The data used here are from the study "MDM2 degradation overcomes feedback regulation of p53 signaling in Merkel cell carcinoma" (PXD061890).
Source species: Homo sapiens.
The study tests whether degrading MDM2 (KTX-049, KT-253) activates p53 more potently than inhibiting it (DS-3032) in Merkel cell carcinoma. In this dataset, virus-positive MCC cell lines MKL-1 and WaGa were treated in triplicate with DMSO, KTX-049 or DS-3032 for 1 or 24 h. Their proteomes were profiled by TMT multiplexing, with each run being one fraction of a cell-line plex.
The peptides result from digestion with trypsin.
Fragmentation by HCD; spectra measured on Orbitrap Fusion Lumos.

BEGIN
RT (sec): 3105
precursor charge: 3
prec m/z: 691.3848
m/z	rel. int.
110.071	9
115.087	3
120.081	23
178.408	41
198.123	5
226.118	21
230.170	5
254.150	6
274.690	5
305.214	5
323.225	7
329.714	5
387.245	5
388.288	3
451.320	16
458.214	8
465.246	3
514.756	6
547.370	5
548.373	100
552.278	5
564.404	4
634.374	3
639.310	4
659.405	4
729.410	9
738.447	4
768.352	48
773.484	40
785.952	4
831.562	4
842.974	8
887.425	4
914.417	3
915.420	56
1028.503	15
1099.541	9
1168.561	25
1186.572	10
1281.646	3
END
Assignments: 120.081 (F immonium); 198.123 (PQ-CO internal); 226.118 (PQ internal); 274.690 (y2 2+); 305.214 (whole tag); 387.245 (y4 2+); 451.320 (y1); 465.246 (b1); 548.373 (y2); 552.278 (b2); 639.310 (b3); 659.405 (y3-NH3); 768.352 (b4); 773.484 (y4); 887.425 (a5); 915.420 (b5); 1028.503 (b6); 1099.541 (b7); 1168.561 (b8-H2O); 1186.572 (b8); 1281.646 (b9-H2O)
Assignment: (tmtpro)-C(cam)SSEFLASLPQPK(tmtpro) (confidence 99%)
Molecular formula: C80[13C]14H152N18[15N]4O27S; Calculated mass: 2071.1269 Da; Precursor error: +2.7 ppm; Intensity explained: 75%; Backbone bonds with an ion: 11 of 12; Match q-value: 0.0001; Protein: Sedoheptulokinase (SHPK, Q9UHJ6); Location: 132-144; Order taken from the database: P10-Q11